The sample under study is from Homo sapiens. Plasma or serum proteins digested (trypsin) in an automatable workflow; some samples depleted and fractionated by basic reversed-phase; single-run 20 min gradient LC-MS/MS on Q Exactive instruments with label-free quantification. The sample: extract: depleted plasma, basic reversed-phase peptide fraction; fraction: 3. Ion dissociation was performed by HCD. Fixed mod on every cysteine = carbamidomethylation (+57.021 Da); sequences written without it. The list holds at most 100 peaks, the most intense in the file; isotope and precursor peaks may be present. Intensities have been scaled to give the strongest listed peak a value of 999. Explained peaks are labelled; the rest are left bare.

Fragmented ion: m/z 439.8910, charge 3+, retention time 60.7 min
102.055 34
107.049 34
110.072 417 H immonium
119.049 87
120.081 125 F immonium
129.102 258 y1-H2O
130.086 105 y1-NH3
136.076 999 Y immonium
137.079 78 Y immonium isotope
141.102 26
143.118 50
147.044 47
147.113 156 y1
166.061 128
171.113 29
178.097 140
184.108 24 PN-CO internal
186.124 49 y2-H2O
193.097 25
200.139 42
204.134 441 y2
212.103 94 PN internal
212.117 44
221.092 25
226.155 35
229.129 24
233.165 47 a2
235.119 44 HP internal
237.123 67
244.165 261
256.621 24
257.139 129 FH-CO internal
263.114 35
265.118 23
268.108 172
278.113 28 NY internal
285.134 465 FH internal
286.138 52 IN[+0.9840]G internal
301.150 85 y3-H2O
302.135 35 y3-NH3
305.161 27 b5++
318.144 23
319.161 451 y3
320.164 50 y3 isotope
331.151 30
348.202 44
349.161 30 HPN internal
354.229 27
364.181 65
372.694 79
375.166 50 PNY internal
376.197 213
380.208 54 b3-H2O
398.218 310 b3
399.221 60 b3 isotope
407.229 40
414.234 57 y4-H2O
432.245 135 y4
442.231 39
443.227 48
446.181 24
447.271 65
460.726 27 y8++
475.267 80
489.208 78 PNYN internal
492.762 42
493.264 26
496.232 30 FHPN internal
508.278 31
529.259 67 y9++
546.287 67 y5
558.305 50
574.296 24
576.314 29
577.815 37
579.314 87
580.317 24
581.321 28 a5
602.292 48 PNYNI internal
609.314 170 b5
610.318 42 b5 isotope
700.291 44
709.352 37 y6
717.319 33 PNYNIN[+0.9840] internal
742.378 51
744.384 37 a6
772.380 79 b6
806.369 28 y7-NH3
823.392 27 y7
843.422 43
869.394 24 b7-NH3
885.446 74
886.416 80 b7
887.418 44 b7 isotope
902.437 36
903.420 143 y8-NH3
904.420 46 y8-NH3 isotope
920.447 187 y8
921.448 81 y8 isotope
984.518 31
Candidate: LFHPNYNIN[+0.9840]GK
Confidence: high
Chemical formula: C61H88N16O17 | Explained intensity: 69% | Protein's organism: Homo sapiens | Observed mass: 1316.651 Da